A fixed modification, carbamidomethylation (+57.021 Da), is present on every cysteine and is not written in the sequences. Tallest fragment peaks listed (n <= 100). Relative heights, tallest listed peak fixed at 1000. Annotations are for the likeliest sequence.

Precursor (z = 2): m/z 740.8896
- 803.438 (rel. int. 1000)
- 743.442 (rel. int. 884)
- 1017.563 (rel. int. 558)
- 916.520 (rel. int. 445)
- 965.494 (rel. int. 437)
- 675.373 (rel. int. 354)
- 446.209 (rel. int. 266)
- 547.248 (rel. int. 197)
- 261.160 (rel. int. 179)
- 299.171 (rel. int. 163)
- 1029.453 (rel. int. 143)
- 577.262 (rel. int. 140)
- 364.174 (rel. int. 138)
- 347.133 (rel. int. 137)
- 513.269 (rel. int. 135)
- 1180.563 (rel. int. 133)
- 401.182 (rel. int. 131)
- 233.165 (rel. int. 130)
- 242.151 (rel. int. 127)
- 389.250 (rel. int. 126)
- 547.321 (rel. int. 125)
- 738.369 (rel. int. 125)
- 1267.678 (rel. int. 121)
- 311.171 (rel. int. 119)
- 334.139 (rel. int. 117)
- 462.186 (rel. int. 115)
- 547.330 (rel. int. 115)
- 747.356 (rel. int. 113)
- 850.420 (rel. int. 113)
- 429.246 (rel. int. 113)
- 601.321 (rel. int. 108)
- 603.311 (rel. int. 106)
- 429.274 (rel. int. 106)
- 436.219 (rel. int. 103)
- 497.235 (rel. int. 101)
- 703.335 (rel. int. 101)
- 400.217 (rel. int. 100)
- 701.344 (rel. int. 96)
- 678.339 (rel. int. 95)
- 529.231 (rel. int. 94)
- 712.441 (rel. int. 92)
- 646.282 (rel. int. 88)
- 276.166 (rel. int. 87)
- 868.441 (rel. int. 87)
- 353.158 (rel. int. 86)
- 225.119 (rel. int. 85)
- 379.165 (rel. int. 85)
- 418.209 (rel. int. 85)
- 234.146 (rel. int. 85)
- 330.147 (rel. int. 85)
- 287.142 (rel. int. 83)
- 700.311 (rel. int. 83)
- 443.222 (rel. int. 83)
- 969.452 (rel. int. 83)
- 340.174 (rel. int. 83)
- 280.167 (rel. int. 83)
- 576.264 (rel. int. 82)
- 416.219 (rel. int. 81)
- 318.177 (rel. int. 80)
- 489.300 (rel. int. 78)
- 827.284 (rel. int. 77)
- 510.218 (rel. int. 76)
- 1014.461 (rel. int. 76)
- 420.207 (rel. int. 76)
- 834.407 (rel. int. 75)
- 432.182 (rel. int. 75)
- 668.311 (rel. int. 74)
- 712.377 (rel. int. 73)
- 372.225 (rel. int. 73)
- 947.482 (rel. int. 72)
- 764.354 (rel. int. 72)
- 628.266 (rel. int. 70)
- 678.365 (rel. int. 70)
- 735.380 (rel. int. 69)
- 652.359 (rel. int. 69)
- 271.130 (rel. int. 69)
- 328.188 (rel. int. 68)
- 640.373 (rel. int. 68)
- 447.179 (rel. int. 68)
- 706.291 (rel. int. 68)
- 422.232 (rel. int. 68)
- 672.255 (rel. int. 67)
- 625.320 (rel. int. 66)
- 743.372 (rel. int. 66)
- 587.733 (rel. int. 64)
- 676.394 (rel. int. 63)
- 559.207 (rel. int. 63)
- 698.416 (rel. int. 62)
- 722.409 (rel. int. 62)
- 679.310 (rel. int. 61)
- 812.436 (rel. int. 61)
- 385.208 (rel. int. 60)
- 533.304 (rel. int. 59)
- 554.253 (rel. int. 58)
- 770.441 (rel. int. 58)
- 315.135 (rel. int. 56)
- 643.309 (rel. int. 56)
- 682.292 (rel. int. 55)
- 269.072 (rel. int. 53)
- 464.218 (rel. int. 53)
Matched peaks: 276.17 y2, 372.23 y3-NH3, 389.25 y3, 400.22 int. QSAL, 436.22 a5, 446.21 b5-H2O, 464.22 b5, 547.25 b6-H2O, 547.32 y5, 625.32 y11-H2O++, 675.37 y6, 678.34 b7, 712.38 y13++, 803.44 y7, 916.52 y8, 1017.56 y9, 1267.68 y11
Hits:
#1 GGVSYTIQQSALTR	99%
Elemental formula: C63H105N19O22
Theoretical neutral mass: 1479.7682 Da
Share of listed intensity explained: 31%
Bonds covered: 9 of 13
Precursor neutral mass: 1479.765 Da
Residues whose order the peaks leave open: G2-V3, S4-Y5, S10-A11, T13-R14

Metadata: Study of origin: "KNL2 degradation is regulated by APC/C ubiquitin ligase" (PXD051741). Sample organism: Arabidopsis thaliana. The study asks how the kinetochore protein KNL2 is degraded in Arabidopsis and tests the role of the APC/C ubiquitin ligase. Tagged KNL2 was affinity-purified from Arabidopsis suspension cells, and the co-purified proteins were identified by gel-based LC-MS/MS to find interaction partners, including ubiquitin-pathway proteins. Conditions of this sample: extract: IgG bead affinity purification, in-gel tryptic digest. The enzyme used for digestion was trypsin. Instrument: maXis.